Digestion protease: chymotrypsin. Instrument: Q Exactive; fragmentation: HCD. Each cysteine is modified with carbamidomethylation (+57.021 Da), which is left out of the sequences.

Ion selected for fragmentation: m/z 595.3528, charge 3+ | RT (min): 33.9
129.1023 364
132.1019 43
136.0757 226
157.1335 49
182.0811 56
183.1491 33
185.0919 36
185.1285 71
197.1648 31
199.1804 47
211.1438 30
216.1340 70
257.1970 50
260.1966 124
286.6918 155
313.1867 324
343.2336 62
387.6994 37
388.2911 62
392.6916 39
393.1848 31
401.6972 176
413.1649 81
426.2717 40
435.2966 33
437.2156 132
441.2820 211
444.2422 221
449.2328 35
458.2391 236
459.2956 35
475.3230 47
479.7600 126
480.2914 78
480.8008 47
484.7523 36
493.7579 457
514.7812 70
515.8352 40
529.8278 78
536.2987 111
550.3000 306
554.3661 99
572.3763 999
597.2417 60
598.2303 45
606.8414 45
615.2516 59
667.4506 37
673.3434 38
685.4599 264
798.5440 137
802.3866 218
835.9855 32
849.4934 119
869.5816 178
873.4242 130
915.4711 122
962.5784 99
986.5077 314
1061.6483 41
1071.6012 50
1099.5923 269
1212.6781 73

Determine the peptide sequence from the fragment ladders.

Taking the precursor at m/z 595.3528 with its charge of 3+, we get a neutral mass of 1783.037 Da.

For the y series, read from the C-terminus and start from water plus a proton (19.018):
y1 132.1019: +113.0841 = L/I
y2 260.1966: +128.0947 = K
y3 388.2911: +128.0945 = K
y4 475.3230: +87.0319 = S
y5 572.3763: +97.0533 = P
y6 685.4599: +113.0836 = L/I
y7 798.5440: +113.0841 = L/I
y8 869.5816: +71.0376 = A
MH+ exceeds the last y ion by 914.46, corresponding to a gap, not read here

b ladder (N-terminus first), start = proton (1.007):
b(n) 673.3434: +672.3361 = a gap, not read here
b(n) 802.3866: +129.0432 = E
b(n) 915.4711: +113.0845 = L/I
b(n) 986.5077: +71.0366 = A
b(n) 1099.5923: +113.0846 = L/I
b(n) 1212.6781: +113.0858 = L/I

Result: {672.3361}ELALLPSKKL, incomplete where a mass is shown. Leu and Ile weigh the same, so both are written L.

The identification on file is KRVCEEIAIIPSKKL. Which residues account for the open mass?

672.3361 = KRVC[Carbamidomethyl]E (calculated 672.338)
Calculated mass 1783.039 Da; observed 1783.037 Da.

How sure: very high, 99%
Peak annotations: 132.1019 [y1], 157.1335 [internal IA-CO], 183.1491 [internal IP-CO], 185.0919 [internal PS], 185.1285 [internal IA], 211.1438 [internal IP], 216.1340 [internal SK], 257.1970 [internal KK], 260.1966 [y2], 286.6918 [y5^2], 313.1867 [internal PSK], 343.2336 [y6^2], 388.2911 [y3], 392.6916 [b6-H2O^2], 393.1848 [b6-NH3^2], 401.6972 [b6^2], 426.2717 [internal IPSK], 435.2966 [y8^2], 441.2820 [internal PSKK], 449.2328 [b7-H2O^2], 458.2391 [b7^2], 475.3230 [y4], 484.7523 [b8-H2O^2], 493.7579 [b8^2], 550.3000 [b9^2], 554.3661 [y5-H2O], 572.3763 [y5], 606.8414 [b10^2], 667.4506 [y6-H2O], 673.3434 [b5], 685.4599 [y6], 798.5440 [y7], 802.3866 [b6], 869.5816 [y8], 915.4711 [b7], 986.5077 [b8], 1071.6012 [a9], 1099.5923 [b9], 1212.6781 [b10]